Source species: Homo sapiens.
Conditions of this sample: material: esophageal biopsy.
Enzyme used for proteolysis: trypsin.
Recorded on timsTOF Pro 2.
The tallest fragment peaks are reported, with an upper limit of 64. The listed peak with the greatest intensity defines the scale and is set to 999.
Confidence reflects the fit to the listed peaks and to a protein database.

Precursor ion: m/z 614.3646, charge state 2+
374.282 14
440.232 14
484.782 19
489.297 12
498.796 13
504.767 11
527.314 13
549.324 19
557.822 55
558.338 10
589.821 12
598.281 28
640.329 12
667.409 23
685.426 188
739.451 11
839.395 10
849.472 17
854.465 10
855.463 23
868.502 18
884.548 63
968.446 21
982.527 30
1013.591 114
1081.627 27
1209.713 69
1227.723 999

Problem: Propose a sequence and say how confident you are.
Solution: LTEAKPVDKVK
ID confidence: 0.99
Other contenders: none

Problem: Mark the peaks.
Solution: 374.282 is y3, 489.297 is y4, 498.796 is y9-NH3²⁺, 549.324 is y10-NH3²⁺, 557.822 is y10²⁺, 667.409 is y6-H2O, 685.426 is y6, 854.465 is b8, 884.548 is y8, 1013.591 is y9, 1081.627 is b10, 1227.723 is p

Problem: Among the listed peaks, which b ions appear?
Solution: b8 and b10.

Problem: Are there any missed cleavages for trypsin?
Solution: The count is 1, after K9.

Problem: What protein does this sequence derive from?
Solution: Large ribosomal subunit protein bL12m (MRPL12, P52815), residues 134 to 144.